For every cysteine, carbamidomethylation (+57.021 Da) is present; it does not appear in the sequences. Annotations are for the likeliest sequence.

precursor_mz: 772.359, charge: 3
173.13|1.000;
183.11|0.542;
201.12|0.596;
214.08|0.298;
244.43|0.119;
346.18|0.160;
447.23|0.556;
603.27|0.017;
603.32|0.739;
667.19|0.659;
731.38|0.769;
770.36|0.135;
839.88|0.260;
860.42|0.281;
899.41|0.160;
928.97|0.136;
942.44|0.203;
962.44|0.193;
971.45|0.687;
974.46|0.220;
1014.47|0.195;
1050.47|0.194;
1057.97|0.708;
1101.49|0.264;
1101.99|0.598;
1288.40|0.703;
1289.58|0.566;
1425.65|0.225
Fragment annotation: 173.13 a2; 731.38 y8; 603.32 y6; 1057.97 y22++; 1101.99 y23++ isotope; 201.12 b2; 447.23 y4; 183.11 b2-H2O; 860.42 y9; 1101.49 y23++; 839.88 y17-NH3++; 1425.65 y14; 974.46 y10; 942.44 y19++; 1014.47 y21++; 962.44 y20-NH3++; 346.18 y3; 770.36 y15++
Candidate sequences:
* LSSSGSTGVNHGQENEGAGVTGNR	99%
Mods: none | Elemental formula: C90H147N33O39 | Intensity explained: 68% | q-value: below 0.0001 | Protein: Uncharacterized protein (PTTT1_LOCUS37277, A0A8J9X614) | Taxon: Phaeodactylum tricornutum

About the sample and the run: The sample was obtained from Phaeodactylum tricornutum. Experimental condition: material: cells. Digestion was done with trypsin. MS used: Q Exactive Plus.